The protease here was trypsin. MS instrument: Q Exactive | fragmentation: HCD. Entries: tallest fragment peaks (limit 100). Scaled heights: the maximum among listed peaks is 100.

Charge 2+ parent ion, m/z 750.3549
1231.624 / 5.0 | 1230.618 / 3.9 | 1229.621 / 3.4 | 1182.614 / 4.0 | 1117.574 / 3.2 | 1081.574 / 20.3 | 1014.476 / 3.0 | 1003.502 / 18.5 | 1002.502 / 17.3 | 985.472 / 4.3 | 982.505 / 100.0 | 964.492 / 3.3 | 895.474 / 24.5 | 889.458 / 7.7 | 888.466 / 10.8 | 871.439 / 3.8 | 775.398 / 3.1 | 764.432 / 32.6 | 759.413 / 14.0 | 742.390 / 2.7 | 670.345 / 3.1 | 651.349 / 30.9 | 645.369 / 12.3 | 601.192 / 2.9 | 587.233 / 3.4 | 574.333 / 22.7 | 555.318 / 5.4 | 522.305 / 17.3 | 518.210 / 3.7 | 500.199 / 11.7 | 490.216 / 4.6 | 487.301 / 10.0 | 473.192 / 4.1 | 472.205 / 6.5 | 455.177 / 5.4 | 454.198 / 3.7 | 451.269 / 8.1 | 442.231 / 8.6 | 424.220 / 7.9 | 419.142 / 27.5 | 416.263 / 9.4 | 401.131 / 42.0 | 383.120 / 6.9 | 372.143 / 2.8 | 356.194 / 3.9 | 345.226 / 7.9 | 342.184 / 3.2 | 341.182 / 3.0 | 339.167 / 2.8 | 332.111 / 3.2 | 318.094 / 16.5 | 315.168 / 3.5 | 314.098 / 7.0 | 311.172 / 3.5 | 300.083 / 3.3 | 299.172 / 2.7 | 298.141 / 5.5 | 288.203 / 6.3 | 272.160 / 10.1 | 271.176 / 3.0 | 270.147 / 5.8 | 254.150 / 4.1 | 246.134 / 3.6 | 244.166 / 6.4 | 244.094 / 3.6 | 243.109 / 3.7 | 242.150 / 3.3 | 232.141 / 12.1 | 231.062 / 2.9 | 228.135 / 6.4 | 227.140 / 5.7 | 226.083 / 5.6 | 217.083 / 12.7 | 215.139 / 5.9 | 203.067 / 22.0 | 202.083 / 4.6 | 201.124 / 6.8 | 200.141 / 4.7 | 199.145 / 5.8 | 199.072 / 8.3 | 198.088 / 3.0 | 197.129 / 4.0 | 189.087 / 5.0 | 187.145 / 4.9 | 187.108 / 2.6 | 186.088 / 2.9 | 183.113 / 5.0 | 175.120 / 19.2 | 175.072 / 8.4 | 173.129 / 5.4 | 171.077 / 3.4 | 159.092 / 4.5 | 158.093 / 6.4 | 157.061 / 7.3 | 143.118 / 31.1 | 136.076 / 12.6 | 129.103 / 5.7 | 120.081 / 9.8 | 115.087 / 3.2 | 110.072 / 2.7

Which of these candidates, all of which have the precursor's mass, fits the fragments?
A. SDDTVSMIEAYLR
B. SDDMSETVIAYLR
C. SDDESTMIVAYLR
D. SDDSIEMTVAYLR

Answer: A (SDDTVSMIEAYLR).

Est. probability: 99%
Peak labels:
  136.076 imm(Y)
  158.093 y1-NH3
  173.129 int TV-CO
  175.072 a2
  175.120 y1
  183.113 int TV-H2O
  187.108 int VS
  189.087 int DT-CO
  199.072 int DT-H2O
  201.124 int TV
  203.067 b2
  217.083 int DT
  231.062 int DD
  271.176 y2-NH3
  288.203 y2
  300.083 b3-H2O
  314.098 int DDT-H2O
  318.094 b3
  332.111 int DDT
  401.131 b4-H2O
  419.142 b4
  451.269 y3
  490.216 a5
  500.199 b5-H2O
  518.210 b5
  522.305 y4
  587.233 b6-H2O
  651.349 y5
  764.432 y6
  895.474 y7
  964.492 y8-H2O
  982.505 y8
  1081.574 y9
  1182.614 y10